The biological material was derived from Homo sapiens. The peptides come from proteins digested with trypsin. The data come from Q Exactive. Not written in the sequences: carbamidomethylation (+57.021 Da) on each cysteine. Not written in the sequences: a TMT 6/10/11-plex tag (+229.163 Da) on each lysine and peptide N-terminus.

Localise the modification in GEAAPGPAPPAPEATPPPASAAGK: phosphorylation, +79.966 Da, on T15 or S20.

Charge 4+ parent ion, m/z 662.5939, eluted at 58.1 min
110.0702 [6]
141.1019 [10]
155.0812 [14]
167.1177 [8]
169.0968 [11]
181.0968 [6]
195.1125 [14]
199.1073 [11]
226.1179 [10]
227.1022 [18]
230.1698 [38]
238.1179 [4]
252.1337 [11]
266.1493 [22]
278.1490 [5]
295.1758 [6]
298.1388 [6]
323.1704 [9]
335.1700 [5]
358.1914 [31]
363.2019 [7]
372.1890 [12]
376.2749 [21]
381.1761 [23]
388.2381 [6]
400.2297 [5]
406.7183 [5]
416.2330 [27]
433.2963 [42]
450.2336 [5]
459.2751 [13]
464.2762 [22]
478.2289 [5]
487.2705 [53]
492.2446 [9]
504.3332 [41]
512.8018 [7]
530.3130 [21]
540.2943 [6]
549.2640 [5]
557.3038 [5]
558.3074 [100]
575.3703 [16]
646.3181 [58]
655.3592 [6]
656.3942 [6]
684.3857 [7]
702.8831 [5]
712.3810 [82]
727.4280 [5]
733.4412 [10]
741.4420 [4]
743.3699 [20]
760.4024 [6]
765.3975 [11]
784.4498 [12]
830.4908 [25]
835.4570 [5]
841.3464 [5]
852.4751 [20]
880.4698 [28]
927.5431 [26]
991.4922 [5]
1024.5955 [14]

The fragment evidence, y8++ at 464.2762, y7+ at 830.4908 and y8+ at 927.5431, agrees with T15 but not with S20. The modification lies on T15, hence GEAAPGPAPPAPEAT[+79.9663]PPPASAAGK.

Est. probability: 99%
Peak identities:
* 141.1019 = int AP-CO
* 155.0812 = int PG
* 167.1177 = int PP-CO
* 169.0968 = int AP
* 195.1125 = int PP
* 199.1073 = int PE-CO
* 226.1179 = int APG
* 227.1022 = int PE
* 230.1698 = whole tag
* 252.1337 = int PGP
* 266.1493 = int PAP
* 298.1388 = int APE
* 323.1704 = int APGP
* 363.2019 = int PAPP
* 376.2749 = y1+
* 388.2381 = a2+
* 416.2330 = b2+
* 433.2963 = y2+
* 450.2336 = int PPPAS
* 459.2751 = a3+
* 464.2762 = y8++
* 487.2705 = b3+
* 492.2446 = int PPAPE
* 504.3332 = y3+
* 512.8018 = y9++
* 530.3130 = a4+
* 540.2943 = b4-H2O+
* 558.3074 = b4+
* 575.3703 = y4+
* 655.3592 = b5+
* 684.3857 = a6+
* 702.8831 = y13-H3PO4++
* 712.3810 = b6+
* 733.4412 = y6+
* 830.4908 = y7+
* 835.4570 = y16-H3PO4++
* 852.4751 = a8+
* 880.4698 = b8+
* 927.5431 = y8+
* 1024.5955 = y9+